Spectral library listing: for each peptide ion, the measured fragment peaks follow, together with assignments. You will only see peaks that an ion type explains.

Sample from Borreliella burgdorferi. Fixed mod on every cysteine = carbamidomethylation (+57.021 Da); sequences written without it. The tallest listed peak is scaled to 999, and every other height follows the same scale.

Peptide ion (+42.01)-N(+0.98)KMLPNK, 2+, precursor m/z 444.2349
84.081=427 [immonium K-NH3]
86.097=639 [immonium L/I]
87.055=112 [immonium N]
129.102=999 [y(1)-H2O+]
130.086=100 [y(1)-NH3+]
147.113=137 [y(1)+]
261.156=72 [y(2)+]
358.209=243 [y(3)+]
373.224=49 [KML internal]
417.177=72 [b(3)+]
502.267=121 [a(4)+]
530.261=619 [b(4)+]
627.313=105 [b(5)+]
Reliability: very strong, 99%

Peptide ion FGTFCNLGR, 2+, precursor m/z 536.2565
86.097=485 [immonium L/I]
120.082=999 [immonium F]
175.121=66 [y(1)+]
177.104=105 [a(2)+]
205.099=216 [b(2)+]
232.143=122 [y(2)+]
288.137=95 [b(3)-H2O+]
306.148=95 [b(3)+]
345.228=76 [y(3)+]
383.691=85 [y(6)++]
453.721=169 [y(8)-H2O++]
459.272=264 [y(4)+]
619.304=830 [y(5)+]
766.374=615 [y(6)+]
867.423=291 [y(7)+]
906.434=96 [y(8)-H2O+]
924.445=524 [y(8)+]
Reliability: very strong, 99%

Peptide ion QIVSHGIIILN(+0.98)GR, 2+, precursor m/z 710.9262
110.073=348 [immonium H]
158.095=42 [y(1)-NH3+]
175.121=128 [y(1)+]
195.090=39 [HG internal]
197.106=39 [SH-CO internal]
214.157=398 [a(2)+]
224.142=121 [b(2)-H2O+]
225.100=53 [SH internal]
232.143=999 [y(2)+]
242.152=212 [b(2)+]
282.123=42 [SHG internal]
323.210=44 [b(3)-H2O+]
330.145=40 [y(3)-NH3+]
347.171=318 [y(3)+]
460.251=102 [y(4)+]
497.298=39 [y(9)++]
573.342=38 [y(5)+]
605.311=44 [b(6)-NH3+]
686.425=147 [y(6)+]
718.396=35 [b(7)-NH3+]
831.479=32 [b(8)-NH3+]
856.535=330 [y(8)+]
944.570=37 [b(9)-NH3+]
993.587=105 [y(9)+]
1080.618=196 [y(10)+]
1179.688=97 [y(11)+]
Reliability: very strong, 99%

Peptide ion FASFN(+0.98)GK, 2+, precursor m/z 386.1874
84.081=407 [immonium K-NH3]
120.081=999 [immonium F]
129.102=642 [y(1)-H2O+]
130.086=211 [y(1)-NH3+]
147.113=270 [y(1)+]
191.118=177 [a(2)+]
204.135=201 [y(2)+]
219.113=48 [b(2)+]
301.152=47 [y(3)-H2O+]
319.163=254 [y(3)+]
466.233=62 [y(4)+]
553.265=100 [y(5)+]
624.303=84 [y(6)+]
Reliability: very strong, 99%

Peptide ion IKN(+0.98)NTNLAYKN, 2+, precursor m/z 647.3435
133.061=291 [y(1)+]
136.076=533 [immonium Y]
242.187=167 [b(2)+]
244.129=494 [y(2)-NH3+]
261.156=999 [y(2)+]
357.214=210 [b(3)+]
424.219=464 [y(3)+]
445.168=168 [N(+0.98)NTN internal]
495.259=301 [y(4)+]
590.805=276 [y(10)++]
669.323=208 [b(6)-NH3+]
686.350=264 [b(6)+]
870.472=293 [b(8)+]
920.452=276 [y(8)-NH3+]
1035.472=292 [y(9)-NH3+]
1052.500=935 [y(9)+]
Reliability: strong, 90%
Next best: IKNNTN(+0.98)LAYKN [very weak, 5%]